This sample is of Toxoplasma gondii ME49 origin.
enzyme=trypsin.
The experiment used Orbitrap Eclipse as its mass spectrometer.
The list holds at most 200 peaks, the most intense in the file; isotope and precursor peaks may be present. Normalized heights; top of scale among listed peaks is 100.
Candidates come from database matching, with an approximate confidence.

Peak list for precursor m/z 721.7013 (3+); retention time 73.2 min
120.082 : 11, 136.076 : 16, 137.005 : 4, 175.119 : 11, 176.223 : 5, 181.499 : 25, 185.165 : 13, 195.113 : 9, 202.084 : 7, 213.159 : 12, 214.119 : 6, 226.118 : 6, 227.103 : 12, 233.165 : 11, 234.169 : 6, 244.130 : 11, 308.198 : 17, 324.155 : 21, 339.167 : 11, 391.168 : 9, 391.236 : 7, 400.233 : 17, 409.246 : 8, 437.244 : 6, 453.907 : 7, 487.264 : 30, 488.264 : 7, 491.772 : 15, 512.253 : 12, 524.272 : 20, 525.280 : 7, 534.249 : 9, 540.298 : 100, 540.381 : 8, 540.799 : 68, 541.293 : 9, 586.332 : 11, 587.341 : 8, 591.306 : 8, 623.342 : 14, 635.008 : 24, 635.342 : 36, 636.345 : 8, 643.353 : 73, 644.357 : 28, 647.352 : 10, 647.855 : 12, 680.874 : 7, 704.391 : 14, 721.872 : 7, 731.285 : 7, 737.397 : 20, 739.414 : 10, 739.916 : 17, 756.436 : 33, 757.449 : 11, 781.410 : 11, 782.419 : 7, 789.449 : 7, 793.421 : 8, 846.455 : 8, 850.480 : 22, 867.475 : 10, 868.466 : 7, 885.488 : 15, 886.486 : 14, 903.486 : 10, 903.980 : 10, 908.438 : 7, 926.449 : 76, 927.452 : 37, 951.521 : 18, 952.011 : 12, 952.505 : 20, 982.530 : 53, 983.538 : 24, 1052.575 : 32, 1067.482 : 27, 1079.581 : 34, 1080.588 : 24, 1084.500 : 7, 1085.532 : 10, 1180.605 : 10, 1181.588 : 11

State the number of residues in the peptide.
It has 21 residues.

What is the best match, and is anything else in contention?
ASPPITDVSTDPPELGVSPQR (confident, 99%)

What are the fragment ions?
175.119 (y1+); 400.233 (y3+); 487.264 (y4+); 586.332 (y5+); 643.353 (y6+); 756.436 (y7+); 885.488 (y8+); 982.530 (y9+); 491.772 (y9++); 1079.581 (y10+); 540.298 (y10++); 781.410 (b8+); 1084.500 (b11+); 1181.588 (b12+); 739.414 (y7-NH3+); 867.475 (y8-H2O+); 868.466 (y8-NH3+); 308.198 (int. PPI); 324.155 (int. PPE); 409.246 (int. PPIT); 524.272 (int. PPITD); 623.342 (int. PPITDV); 488.264 (y4+ iso1); 540.799 (y10++ iso1); 644.357 (y6+ iso1); 782.419 (b8+ iso1); 886.486 (y8+ iso1); 983.538 (y9+ iso1); 1080.588 (y10+ iso1)
Another precursor seems to contribute: SGVM(+15.99)TTLTQVFSR, 2+, precursor 721.87. Ions: 244.130 (b3+); 391.168 (b4+); 636.345 (y5+); 737.397 (y6+); 850.480 (y7+); 1052.575 (y9+)